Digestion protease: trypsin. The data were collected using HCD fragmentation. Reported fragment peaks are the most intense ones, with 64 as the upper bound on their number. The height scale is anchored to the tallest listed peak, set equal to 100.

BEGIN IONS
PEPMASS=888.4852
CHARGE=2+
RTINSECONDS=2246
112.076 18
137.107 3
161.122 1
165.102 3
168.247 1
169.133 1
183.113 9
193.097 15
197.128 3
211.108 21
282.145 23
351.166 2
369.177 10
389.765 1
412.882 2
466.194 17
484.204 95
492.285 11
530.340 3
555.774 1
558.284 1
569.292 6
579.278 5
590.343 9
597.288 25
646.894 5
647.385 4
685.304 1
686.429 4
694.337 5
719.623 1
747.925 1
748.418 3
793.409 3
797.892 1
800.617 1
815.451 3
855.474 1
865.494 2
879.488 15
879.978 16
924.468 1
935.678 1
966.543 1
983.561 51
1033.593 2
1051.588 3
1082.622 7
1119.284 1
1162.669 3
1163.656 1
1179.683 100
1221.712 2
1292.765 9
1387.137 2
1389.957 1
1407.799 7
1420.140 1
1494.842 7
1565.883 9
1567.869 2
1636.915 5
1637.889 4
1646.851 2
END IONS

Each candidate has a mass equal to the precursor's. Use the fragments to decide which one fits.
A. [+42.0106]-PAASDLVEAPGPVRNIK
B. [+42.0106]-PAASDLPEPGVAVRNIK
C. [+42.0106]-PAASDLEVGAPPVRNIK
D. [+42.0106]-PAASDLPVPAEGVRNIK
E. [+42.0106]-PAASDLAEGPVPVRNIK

Choice D ([+42.0106]-PAASDLPVPAEGVRNIK).

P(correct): 0.99
Peak annotations: 112.076: a1 | 169.133: internal PV-CO | 183.113: a2 | 193.097: b2-H2O | 197.128: internal PV | 211.108: b2 | 282.145: b3 | 351.166: b4-H2O | 369.177: b4 | 466.194: b5-H2O | 484.204: b5 | 492.285: y9++ | 530.340: y4 | 569.292: a6 | 579.278: b6-H2O | 590.343: y11++ | 597.288: b6 | 646.894: y12++ | 686.429: y6 | 694.337: b7 | 747.925: y14++ | 793.409: b8 | 879.488: prec-H2O++ | 879.978: prec-NH3++ | 966.543: y9-NH3 | 983.561: y9 | 1082.622: y10 | 1162.669: y11-NH3 | 1179.683: y11 | 1292.765: y12 | 1407.799: y13 | 1494.842: y14 | 1565.883: y15 | 1636.915: y16